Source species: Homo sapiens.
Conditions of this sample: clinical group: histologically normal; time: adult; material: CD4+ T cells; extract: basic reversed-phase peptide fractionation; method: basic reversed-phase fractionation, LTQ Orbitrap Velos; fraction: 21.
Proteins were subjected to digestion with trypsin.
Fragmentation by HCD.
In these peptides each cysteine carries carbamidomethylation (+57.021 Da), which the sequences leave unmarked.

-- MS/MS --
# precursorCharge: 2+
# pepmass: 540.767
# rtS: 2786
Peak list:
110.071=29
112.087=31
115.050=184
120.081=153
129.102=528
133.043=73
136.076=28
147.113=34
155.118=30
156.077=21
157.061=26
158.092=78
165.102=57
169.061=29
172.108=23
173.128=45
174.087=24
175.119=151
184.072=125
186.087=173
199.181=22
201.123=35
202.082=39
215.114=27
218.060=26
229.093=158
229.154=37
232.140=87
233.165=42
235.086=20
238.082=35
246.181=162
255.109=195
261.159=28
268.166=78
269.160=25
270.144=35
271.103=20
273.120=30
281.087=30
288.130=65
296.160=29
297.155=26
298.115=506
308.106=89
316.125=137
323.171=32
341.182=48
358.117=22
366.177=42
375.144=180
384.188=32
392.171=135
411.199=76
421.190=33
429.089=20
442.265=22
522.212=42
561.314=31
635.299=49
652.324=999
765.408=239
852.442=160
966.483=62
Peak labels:
175.119 → y1 +R
232.140 → y2 +G
392.171 → y3 +C
652.324 → y5 +LF
765.408 → y6 +I
852.442 → y7 +S
966.483 → y8 +N
115.050 → b1 +(carb)-A
229.093 → b2 +N
316.125 → b3 +S
158.092 → y1-NH3
215.114 → y2-NH3
375.144 → y3-NH3
522.212 → y4-NH3
635.299 → y5-NH3
298.115 → b3-H2O
411.199 → b4-H2O
288.130 → a3
173.128 → int(SI-CO)
174.087 → int(NS-CO)
184.072 → int(NS-H2O)
201.123 → int(SI)
202.082 → int(NS)
218.060 → int(CG)
233.165 → int(LF-CO)
261.159 → int(LF)
308.106 → int(FC)
421.190 → int(LFC)
112.087 → imm. R-NH3
120.081 → imm. F
133.043 → imm. C(cam)
Matches:
  (carb)-ANSILFCGR (confident)
Molecular formula: C45H73N15O14S; Theoretical neutral mass: 1079.5182 Da; Explained intensity: 67%; Bond coverage: 7 of 8; Protein match: Serpin B9 (SERPINB9, P50453); Protein positions: 364-372; Organism: Homo sapiens; Observed mass: 1079.519 Da; Residues the ladder does not order: L5-F6